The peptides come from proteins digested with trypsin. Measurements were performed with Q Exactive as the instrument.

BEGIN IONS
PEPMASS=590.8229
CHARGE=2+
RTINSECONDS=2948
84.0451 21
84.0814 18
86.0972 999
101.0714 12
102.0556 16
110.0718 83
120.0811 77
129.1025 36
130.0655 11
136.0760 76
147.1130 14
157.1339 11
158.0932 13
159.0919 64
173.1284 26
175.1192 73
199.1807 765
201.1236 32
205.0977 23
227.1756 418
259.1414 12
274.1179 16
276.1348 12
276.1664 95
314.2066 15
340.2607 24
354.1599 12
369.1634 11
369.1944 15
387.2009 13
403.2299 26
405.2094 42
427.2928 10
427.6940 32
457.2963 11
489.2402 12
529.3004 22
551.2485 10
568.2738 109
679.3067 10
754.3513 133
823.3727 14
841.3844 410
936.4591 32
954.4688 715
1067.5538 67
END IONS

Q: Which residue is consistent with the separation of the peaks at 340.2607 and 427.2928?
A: They sit 87.0321 apart, and that matches serine (S) (residue mass 87.0320).

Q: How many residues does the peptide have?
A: Its length is 9 residues.

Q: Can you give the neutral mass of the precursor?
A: The calculation (m/z − 1.00728) × 2 returns 1179.631 Da.

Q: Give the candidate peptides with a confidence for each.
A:
  IILSWYETR | 99%

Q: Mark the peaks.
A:
  84.0451 Imm-E-H2O
  86.0972 Imm-L/I
  102.0556 Imm-E
  136.0760 Imm-Y
  158.0932 y1-NH3
  159.0919 Imm-W
  173.1284 internal-LS-CO
  175.1192 y1
  199.1807 a2
  201.1236 internal-LS
  227.1756 b2
  259.1414 y2-NH3
  274.1179 internal-SW
  276.1664 y2
  314.2066 internal-ILS
  340.2607 b3
  369.1634 y5-NH3^2+
  387.2009 y3-H2O
  405.2094 y3
  427.2928 b4
  551.2485 y4-NH3
  568.2738 y4
  754.3513 y5
  823.3727 y6-H2O
  841.3844 y6
  936.4591 y7-H2O
  954.4688 y7
  1067.5538 y8

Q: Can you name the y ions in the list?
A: y1, y2, y3, y4, y5, y6, y7 and y8.